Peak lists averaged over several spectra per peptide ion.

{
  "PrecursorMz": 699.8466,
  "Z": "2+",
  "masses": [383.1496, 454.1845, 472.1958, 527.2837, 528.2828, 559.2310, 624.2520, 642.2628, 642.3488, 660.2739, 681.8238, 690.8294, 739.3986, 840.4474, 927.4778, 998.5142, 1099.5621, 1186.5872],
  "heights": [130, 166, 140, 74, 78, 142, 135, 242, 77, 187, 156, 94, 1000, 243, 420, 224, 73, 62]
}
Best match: DPSTASTPPAEVAR (99%)
Chemical formula: C58H95N17O23
Monoisotopic mass: 1397.6787 Da
Backbone bonds with an ion: 7 of 13
Stretches of unproven order: D1-P2, P9-R14
Peaks accounted for:
383.1496  b4-H2O
454.1845  b5-H2O
472.1958  b5
527.2837  y5-H2O
559.2310  b6
642.2628  b7-H2O
642.3488  y6
660.2739  b7
690.8294  parent-H2O++
739.3986  y7
840.4474  y8
927.4778  y9
998.5142  y10
1099.5621  y11
1186.5872  y12

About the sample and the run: Taxonomy: Zea mays. Fragmented using CID.